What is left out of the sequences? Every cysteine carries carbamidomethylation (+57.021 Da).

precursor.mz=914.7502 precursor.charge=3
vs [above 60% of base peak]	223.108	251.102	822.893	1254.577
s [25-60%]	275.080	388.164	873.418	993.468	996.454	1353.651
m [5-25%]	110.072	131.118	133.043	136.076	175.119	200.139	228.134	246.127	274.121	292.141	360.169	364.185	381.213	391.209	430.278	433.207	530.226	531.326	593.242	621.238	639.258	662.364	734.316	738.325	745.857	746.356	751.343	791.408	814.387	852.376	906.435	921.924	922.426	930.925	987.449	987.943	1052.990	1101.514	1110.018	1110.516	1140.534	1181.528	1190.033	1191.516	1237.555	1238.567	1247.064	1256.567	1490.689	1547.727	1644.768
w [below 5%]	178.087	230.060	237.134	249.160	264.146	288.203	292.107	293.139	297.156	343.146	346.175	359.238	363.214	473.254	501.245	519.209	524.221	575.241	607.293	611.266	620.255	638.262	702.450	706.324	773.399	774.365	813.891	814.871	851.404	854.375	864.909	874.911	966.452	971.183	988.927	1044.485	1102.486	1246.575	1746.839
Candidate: SYLCNIMDTPGHVNFSDEMTAALR
How sure: 0.99
Next best: n/a
PTMs: only the fixed ones | Molecular formula: C116H180N32O39S3 | Precursor error: +1.5 ppm | Matched intensity: 86% | Cleavages seen: 22 of 23 | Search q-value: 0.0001 | Residues whose order the peaks leave open: S1-Y2
Peaks accounted for: 110.07 (imm. H), 133.04 (imm. C(cam)), 136.08 (imm. Y), 175.12 (y1), 200.14 (int(NI-CO)), 223.11 (a2), 228.13 (int(NI)), 237.13 (int(HV)), 246.13 (int(LC-CO)), 251.10 (b2), 274.12 (int(LC)), 275.08 (int(CN)), 288.20 (y2), 292.14 (int(PGH)), 346.18 (b3-H2O), 359.24 (y3), 364.19 (b3), 388.16 (int(LCN)), 391.21 (int(PGHV)), 430.28 (y4), 519.21 (int(CNIM)), 524.22 (b4), 531.33 (y5), 620.26 (b5-H2O), 621.24 (b5-NH3), 638.26 (b5), 662.36 (y6), 734.32 (b6-NH3), 745.86 (y13(2+)), 746.36 (y13(2+) iso1), 751.34 (b6), 773.40 (y7-H2O), 774.37 (y14(2+)), 791.41 (y7), 813.89 (y15-H2O(2+)), 814.39 (y15-NH3(2+)), 822.89 (y15(2+)), 864.91 (y16-NH3(2+)), 873.42 (y16(2+)), 906.44 (y8), 921.92 (y17-H2O(2+)), 922.43 (y17-NH3(2+)), 930.93 (y17(2+)), 987.45 (y18-H2O(2+)), 987.94 (y18-NH3(2+)), 993.47 (y9), 996.45 (y18(2+)), 1044.49 (y19-NH3(2+)), 1052.99 (y19(2+)), 1101.51 (y20-NH3(2+)), 1110.02 (y20(2+)), 1110.52 (y20(2+) iso1), 1140.53 (y10), 1181.53 (y21-NH3(2+)), 1190.03 (y21(2+)), 1237.56 (y11-NH3), 1238.57 (y11-NH3 iso1), 1246.58 (y22(2+)), 1254.58 (y11), 1353.65 (y12), 1490.69 (y13), 1547.73 (y14), 1644.77 (y15)

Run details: Proteins were digested with trypsin. Data acquired on Q Exactive.